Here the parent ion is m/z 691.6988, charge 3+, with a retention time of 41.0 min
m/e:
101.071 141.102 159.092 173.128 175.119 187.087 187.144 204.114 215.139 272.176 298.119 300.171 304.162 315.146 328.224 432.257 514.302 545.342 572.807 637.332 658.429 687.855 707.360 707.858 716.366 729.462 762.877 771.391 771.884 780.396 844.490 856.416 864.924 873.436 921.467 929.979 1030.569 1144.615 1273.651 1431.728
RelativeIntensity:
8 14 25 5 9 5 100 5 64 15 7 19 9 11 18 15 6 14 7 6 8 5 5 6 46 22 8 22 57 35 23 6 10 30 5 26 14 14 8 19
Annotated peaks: y1 175.119, y2 304.162, y3 432.257, y4 545.342, y5 658.429, y6 729.462, y7 844.490, y8 1030.569, y9 1144.615, y9++ 572.807, y10 1273.651, y10++ 637.332, y11++ 687.855, y12 1431.728, y12++ 716.366, y13++ 780.396, y14++ 873.436, y15++ 929.979, b2 215.139, b3 328.224, b4 514.302, y12-H2O++ 707.360, y12-NH3++ 707.858, y13-H2O++ 771.391, y13-NH3++ 771.884, y14-NH3++ 864.924, y15-NH3++ 921.467, a2 187.144, internal LW-CO 272.176, internal LW 300.171, internal WQ 315.146, immonium Q 101.071, immonium W 159.092
Best candidate: TILWQGTENWDALLKER
ID confidence: secure
PTMs: none
Molecular formula: C94H145N25O28
Calculated mass: 2072.0691 Da
Error: +2.6 ppm
Intensity explained: 93%
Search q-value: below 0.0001
Species: Cellulophaga lytica
Observed mass: 2072.075 Da
Residues whose order the peaks leave open: T1-I2

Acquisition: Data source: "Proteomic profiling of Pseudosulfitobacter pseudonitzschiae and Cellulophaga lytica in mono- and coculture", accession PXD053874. Species listed for the study: Cellulophaga lytica and Pseudosulfitobacter pseudonitzschiae. The sample: material: cells from agar colonies; medium: RMAR agar (1.2% agar). The peptides come from proteins digested with trypsin. The instrument in this experiment was Orbitrap Exploris 480; ions were fragmented by HCD.